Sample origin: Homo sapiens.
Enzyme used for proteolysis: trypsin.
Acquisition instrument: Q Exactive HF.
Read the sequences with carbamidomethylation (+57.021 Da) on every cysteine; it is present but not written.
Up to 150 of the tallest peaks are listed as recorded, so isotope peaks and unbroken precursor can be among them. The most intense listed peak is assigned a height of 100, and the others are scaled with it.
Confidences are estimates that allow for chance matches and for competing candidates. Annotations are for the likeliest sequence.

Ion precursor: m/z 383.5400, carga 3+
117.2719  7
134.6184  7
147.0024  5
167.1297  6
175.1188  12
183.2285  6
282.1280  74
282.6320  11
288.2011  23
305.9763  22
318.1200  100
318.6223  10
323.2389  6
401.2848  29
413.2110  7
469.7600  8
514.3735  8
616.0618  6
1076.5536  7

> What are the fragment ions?
175.1188 y1 | 288.2011 y2 | 401.2848 y3 | 514.3735 y4

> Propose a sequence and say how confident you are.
{"QEM(ox)ETILLR": "high, 90%"}

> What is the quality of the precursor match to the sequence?
The error is +6.5 ppm relative to the theoretical m/z of 383.5375.

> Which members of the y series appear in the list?
y1, y2, y3 and y4.

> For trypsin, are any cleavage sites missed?
Zero missed sites.

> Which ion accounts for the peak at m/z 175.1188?
m/z 175.1188 is due to y1, that is, the last residue (R), charge 1+.